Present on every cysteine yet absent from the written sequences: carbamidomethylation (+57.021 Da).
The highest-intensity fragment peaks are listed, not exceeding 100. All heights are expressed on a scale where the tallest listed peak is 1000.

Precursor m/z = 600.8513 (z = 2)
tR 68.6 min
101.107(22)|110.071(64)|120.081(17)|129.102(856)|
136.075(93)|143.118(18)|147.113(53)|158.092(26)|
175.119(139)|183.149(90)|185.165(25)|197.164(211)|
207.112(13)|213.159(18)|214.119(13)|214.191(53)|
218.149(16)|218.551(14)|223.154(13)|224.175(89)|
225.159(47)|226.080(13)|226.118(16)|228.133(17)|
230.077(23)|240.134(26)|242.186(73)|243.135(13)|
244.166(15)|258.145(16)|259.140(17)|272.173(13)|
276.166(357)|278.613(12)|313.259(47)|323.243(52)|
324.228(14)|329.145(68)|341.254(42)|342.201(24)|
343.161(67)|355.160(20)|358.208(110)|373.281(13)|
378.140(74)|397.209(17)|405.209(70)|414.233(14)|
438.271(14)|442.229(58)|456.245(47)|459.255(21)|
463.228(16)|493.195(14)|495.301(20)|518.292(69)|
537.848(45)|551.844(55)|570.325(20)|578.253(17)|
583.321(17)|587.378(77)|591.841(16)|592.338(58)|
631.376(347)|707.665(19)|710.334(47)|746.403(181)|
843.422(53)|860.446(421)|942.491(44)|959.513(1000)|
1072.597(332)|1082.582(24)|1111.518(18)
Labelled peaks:
* 175.12 = y1
* 276.17 = y2
* 405.21 = y3
* 518.29 = y4
* 631.38 = y5
* 746.40 = y6
* 860.45 = y7
* 959.51 = y8
* 1072.60 = y9
* 242.19 = b2
* 341.25 = b3
* 570.33 = b5
* 158.09 = y1-17
* 259.14 = y2-17
* 843.42 = y7-17
* 942.49 = y8-17
* 224.18 = b2-18
* 225.16 = b2-17
* 323.24 = b3-18
* 324.23 = b3-17
* 438.27 = b4-17
* 101.11 = a1
* 214.19 = a2
* 313.26 = a3
* 591.84 = precursor-18(2+)
* 592.34 = precursor-17(2+)
* 185.17 = int(IV-28)
* 213.16 = int(IV)
* 214.12 = int(VN)
* 230.08 = int(ND)
* 243.14 = int(IE)
* 329.15 = int(VND)
* 342.20 = int(DLI)
* 343.16 = int(NDL)
* 442.23 = int(IVND)
* 456.25 = int(NDLI)
Peptide: KIVNDLIETR [0.99]
Mods: none | Precursor mass error: +0.5 ppm | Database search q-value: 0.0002 | Residues whose order the peaks leave open: none

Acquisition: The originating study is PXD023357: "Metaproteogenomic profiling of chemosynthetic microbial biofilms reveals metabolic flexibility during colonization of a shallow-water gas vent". Recorded for this sample: organism: microbial mat metagenome (Epsilon- and Gammaproteobacteria); material: filamentous microbial biofilm; setting: shallow-water marine gas vent, about 3 m depth; extract: total protein, Laemmli buffer and urea, in-gel trypsin digest; method: label-free nanoLC-MS/MS, C18, Q Exactive HF, data-dependent acquisition. The protease here was trypsin.